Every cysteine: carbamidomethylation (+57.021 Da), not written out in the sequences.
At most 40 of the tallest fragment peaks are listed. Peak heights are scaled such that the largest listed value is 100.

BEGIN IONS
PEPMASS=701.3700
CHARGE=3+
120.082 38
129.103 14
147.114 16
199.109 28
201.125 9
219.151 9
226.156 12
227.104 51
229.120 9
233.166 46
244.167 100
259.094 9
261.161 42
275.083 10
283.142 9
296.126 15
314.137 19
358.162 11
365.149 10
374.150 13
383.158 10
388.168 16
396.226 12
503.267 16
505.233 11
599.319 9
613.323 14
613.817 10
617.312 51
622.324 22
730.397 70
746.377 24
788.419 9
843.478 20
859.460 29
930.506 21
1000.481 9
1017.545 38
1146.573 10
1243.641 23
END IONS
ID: IFVEELGAPESSLLNCVPK 99%
Modified residues: only the fixed ones
Calculated monoisotopic mass: 2101.0765 Da
Intensity explained: 89%
Measured neutral mass: 2101.088 Da
Order taken from the database: I1-F2, V3-G7, P9-E10, C16-V17
Identified fragments: Imm-F at 120.08 | y1-18 at 129.10 | y1 at 147.11 | PE-28 internal at 199.11 | SL internal at 201.13 | y2-18 at 226.16 | PE internal at 227.10 | VE internal at 229.12 | a2 at 233.17 | y2 at 244.17 | EE internal at 259.09 | b2 at 261.16 | NC internal at 275.08 | PES-18 internal at 296.13 | PES internal at 314.14 | VEE internal at 358.16 | NCV internal at 374.15 | LNC internal at 388.17 | y4 at 503.27 | FVEE internal at 505.23 | y11-18(2+) at 613.32 | y11-17(2+) at 613.82 | y5 at 617.31 | y11(2+) at 622.32 | y6 at 730.40 | b7 at 788.42 | y7 at 843.48 | b8 at 859.46 | y8 at 930.51 | y9 at 1017.55 | y11 at 1243.64

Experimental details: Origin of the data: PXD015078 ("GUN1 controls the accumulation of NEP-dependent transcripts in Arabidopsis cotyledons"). Source organism: Arabidopsis thaliana. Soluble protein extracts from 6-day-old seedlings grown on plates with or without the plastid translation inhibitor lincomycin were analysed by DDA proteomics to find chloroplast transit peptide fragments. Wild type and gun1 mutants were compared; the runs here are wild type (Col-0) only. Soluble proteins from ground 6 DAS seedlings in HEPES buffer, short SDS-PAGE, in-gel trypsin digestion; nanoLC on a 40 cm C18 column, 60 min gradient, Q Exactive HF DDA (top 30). The enzyme used for digestion was trypsin.